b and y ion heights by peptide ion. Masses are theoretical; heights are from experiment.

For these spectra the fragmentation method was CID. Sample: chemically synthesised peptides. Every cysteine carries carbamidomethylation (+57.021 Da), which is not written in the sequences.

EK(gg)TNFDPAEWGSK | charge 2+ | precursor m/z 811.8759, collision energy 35
291.166 : 120 <y3>
372.188 : 90 <b2>
473.235 : 50 <b3>
477.246 : 330 <y4>
587.278 : 10 <b4>
606.288 : 90 <y5>
666.796 : 10 <b10^2+>
677.325 : 40 <y6>
695.307 : 10 <b11^2+>
734.347 : 60 <b5>
738.823 : 30 <b12^2+>
747.355 : 60 <y12^2+>
774.378 : 1000 <y7>
849.374 : 200 <b6>
889.405 : 360 <y8>
1017.464 : 20 <b8>
1036.473 : 160 <y9>
1146.506 : 80 <b9>
1150.516 : 120 <y10>
1251.564 : 280 <y11>
1332.585 : 50 <b10>
1476.639 : 30 <b12>

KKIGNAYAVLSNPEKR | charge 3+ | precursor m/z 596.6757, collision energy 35
175.119 : 30 <y1>
257.197 : 20 <b2>
265.158 : 20 <y4^2+>
303.214 : 200 <y2>
322.180 : 20 <y5^2+>
365.696 : 40 <y6^2+>
370.281 : 20 <b3>
422.238 : 60 <y7^2+>
423.745 : 50 <b8^2+>
471.772 : 30 <y8^2+>
473.279 : 50 <b9^2+>
507.291 : 40 <y9^2+>
529.309 : 200 <y4>
529.821 : 70 <b10^2+>
541.346 : 20 <b5>
573.338 : 40 <b11^2+>
588.822 : 60 <y10^2+>
612.383 : 20 <b6>
624.341 : 20 <y11^2+>
630.359 : 60 <b12^2+>
643.352 : 80 <y5>
678.885 : 10 <b13^2+>
681.362 : 20 <y12^2+>
709.873 : 270 <y13^2+>
730.384 : 250 <y6>
743.407 : 320 <b14^2+>
766.415 : 900 <y14^2+>
775.446 : 20 <b7>
807.454 : 30 <b15^2+>
830.462 : 1000 <y15^2+>
843.468 : 130 <y7>
846.483 : 40 <b8>
942.537 : 50 <y8>
945.552 : 60 <b9>
1013.574 : 30 <y9>
1058.636 : 20 <b10>

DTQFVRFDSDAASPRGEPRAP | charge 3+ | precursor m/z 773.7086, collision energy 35
343.209 : 30 <y3>
440.262 : 510 <y4>
483.759 : 20 <y9^2+>
554.797 : 590 <y11^2+>
626.326 : 30 <y6>
641.789 : 30 <b11^2+>
655.826 : 150 <y13^2+>
713.339 : 30 <y14^2+>
720.823 : 40 <b13^2+>
747.378 : 30 <b6>
786.874 : 40 <y15^2+>
847.400 : 30 <b15^2+>
864.924 : 10 <y16^2+>
875.911 : 40 <b16^2+>
894.447 : 20 <b7>
940.432 : 1000 <b17^2+>
988.958 : 20 <b18^2+>
1009.474 : 140 <b8>
1096.506 : 50 <b9>
1211.533 : 330 <b10>
1353.607 : 10 <b12>
1440.639 : 10 <b13>

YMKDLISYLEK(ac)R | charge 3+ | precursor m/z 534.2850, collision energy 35
175.119 : 40 <y1>
237.637 : 20 <y3^2+>
294.179 : 120 <y4^2+>
295.111 : 50 <b2>
345.224 : 190 <y2>
375.711 : 230 <y5^2+>
382.704 : 110 <b6^2+>
419.227 : 410 <y6^2+>
423.206 : 30 <b3>
426.220 : 80 <b7^2+>
474.267 : 1000 <y3>
475.769 : 50 <y7^2+>
507.752 : 360 <b8^2+>
564.294 : 330 <b9^2+>
587.351 : 550 <y4>
589.824 : 20 <y9^2+>
628.815 : 130 <b10^2+>
651.317 : 70 <b5>
653.872 : 150 <y10^2+>
713.868 : 60 <b11^2+>
719.392 : 30 <y11^2+>
750.414 : 150 <y5>
764.401 : 330 <b6>
837.446 : 160 <y6>
851.433 : 140 <b7>
1014.496 : 210 <b8>

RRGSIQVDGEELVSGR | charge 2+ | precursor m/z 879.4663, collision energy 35
456.754 : 44 <b8^2+>
531.325 : 89 <y5>
660.367 : 89 <y6>
763.900 : 67 <b14^2+>
792.410 : 867 <b15^2+>
801.416 : 1000 <y15^2+>
846.432 : 755 <y8>
912.501 : 467 <b8>
1098.565 : 44 <b10>
1445.723 : 44 <y14>